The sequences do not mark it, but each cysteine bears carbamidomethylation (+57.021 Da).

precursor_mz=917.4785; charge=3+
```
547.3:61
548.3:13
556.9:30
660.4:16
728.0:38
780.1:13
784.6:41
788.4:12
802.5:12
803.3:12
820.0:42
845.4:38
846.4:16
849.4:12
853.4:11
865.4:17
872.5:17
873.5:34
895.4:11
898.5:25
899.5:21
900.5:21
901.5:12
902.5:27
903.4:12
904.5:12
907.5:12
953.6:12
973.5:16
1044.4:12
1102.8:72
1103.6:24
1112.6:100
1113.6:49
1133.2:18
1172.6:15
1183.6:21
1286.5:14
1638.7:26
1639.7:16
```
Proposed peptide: FAGDLGQ[Deamidated]LVAAQNPALAPVAGQIPSDTK, leaning, 75%; else other, doubtful, 25%
Observed mass: 2749.414 Da
Annotation: 1112.6 = y11; 1102.8 = b23(2+); 547.3 = y5; 1113.6 = y11 13C; 820.0 = b17(2+); 784.6 = b16(2+); 845.4 = y8; 728.0 = b15(2+); 556.9 = y11(2+); 902.5 = b9; 898.5 = y9-18; 1183.6 = y12; 973.5 = b10; 846.4 = y8 13C; 660.4 = y6; 1172.6 = b12; 548.3 = y5 13C; 1044.4 = b11; 788.4 = y7; 953.6 = b20(2+); 903.4 = b9 13C

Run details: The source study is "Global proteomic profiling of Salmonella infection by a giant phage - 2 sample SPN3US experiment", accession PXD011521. The enzyme used for digestion was trypsin. These spectra were measured on LTQ Orbitrap Velos. The fragment scans are low resolution (about ±0.5 m/z).